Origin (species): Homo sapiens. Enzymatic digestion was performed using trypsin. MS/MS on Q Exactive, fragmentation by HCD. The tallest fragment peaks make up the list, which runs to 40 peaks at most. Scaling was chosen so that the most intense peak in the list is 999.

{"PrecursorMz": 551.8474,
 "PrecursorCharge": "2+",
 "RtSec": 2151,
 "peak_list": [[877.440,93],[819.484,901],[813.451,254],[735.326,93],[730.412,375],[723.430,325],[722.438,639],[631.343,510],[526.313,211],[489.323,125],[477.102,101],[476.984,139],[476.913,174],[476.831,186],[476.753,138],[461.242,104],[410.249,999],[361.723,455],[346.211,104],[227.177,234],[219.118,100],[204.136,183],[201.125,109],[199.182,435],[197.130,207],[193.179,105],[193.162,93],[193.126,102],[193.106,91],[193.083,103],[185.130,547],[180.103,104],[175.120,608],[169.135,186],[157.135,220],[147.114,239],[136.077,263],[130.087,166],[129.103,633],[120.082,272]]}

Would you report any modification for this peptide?
None.

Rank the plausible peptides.
LAVPPVLTHR
Estimated probability: 0.99

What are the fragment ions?
157.135 = a2, 169.135 = internal-VP-CO, 175.120 = y1, 185.130 = b2, 197.130 = internal-VP, 361.723 = y6^2+, 410.249 = y7^2+, 526.313 = y4, 722.438 = y6, 819.484 = y7

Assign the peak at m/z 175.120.
At m/z 175.120 the ion is y1, which denotes the last residue (R), charge 1+.

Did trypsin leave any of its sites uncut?
The peptide contains none.

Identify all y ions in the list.
y1, y4, y6 and y7.